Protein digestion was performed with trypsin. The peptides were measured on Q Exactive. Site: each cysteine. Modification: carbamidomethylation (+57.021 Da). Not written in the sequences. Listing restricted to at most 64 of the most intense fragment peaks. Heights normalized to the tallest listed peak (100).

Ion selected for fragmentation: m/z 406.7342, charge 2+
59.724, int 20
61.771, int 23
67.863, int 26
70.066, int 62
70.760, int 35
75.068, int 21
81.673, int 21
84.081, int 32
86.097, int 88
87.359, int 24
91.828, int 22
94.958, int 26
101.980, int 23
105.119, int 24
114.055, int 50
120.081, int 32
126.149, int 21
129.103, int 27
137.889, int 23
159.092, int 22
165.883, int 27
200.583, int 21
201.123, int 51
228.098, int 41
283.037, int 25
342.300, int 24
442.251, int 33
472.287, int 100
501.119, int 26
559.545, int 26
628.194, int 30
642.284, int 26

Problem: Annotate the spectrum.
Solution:
y4 472.287
b1 +[Acetyl]-A 114.055
b2 +N 228.098
P immonium 70.066
L/I immonium 86.097

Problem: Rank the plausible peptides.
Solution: [Acetyl]-ANIPLSR
Estimated probability: 0.95
Other candidates: n/a

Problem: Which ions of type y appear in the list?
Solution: y4.